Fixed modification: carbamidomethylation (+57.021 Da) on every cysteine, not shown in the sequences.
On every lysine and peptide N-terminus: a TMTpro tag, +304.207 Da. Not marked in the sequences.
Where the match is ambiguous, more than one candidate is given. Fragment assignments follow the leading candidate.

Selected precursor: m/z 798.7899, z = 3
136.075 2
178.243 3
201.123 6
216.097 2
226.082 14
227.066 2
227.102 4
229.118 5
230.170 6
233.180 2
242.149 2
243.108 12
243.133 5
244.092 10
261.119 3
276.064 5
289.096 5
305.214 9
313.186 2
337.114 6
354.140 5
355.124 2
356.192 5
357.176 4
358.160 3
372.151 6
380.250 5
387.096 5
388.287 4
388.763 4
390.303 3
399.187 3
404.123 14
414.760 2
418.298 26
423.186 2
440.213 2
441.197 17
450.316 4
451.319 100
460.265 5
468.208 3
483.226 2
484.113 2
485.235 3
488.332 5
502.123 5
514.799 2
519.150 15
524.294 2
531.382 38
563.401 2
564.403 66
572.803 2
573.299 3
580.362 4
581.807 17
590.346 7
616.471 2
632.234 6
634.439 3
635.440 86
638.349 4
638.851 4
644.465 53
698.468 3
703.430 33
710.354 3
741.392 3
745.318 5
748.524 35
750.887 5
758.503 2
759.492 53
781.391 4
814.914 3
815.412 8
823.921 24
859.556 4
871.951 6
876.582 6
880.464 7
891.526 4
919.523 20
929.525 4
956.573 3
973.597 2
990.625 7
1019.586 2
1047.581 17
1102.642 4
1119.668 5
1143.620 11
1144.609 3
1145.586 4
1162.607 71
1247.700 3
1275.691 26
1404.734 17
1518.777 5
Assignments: 201.12 is internal LD-CO, 216.10 is internal QD-CO, 229.12 is internal LD, 242.15 is internal QL, 243.11 is internal NQ, 243.13 is internal IE, 244.09 is internal QD, 276.06 is internal DC, 289.10 is internal CQ, 305.21 is intact tag, 313.19 is internal QLA, 354.14 is internal ENQ-H2O, 356.19 is internal NQL, 357.18 is internal QDI, 358.16 is internal DIE, 372.15 is internal ENQ, 390.30 is a1, 404.12 is internal DCQ, 418.30 is b1, 451.32 is y1, 485.24 is internal IENQ, 519.15 is internal DCQD, 531.38 is b2, 564.40 is y2, 616.47 is a3, 635.44 is y3, 644.47 is b3, 748.52 is y4, 759.49 is b4, 859.56 is y5-NH3, 876.58 is y5, 891.53 is a5, 919.52 is b5, 973.60 is y6-NH3, 990.63 is y6, 1019.59 is a6, 1047.58 is b6, 1102.64 is y7-NH3, 1119.67 is y7, 1145.59 is b7-NH3, 1162.61 is b7, 1247.70 is a8, 1275.69 is b8, 1404.73 is b9, 1518.78 is b10
Peptide: LLLDCQDIENQLAIK
Est. probability: 99%
PTMs: only the fixed ones
Chemical formula: C93[13C]14H182N22[15N]4O32S
Theoretical neutral mass: 2393.3485 Da
Cleavages seen: 14 of 14
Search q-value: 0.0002
Protein: Nesprin-2 (SYNE2, Q8WXH0)
Protein's organism: Homo sapiens
Stretches of unproven order: none

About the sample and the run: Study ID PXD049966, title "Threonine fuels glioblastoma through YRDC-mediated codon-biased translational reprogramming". Taxonomy: Homo sapiens. Experimental condition: strain: GSC456; material: glioblastoma stem cells; health: glioblastoma; fraction: 04. Digestion was done with trypsin. MS/MS on Orbitrap Fusion Lumos, fragmentation by HCD.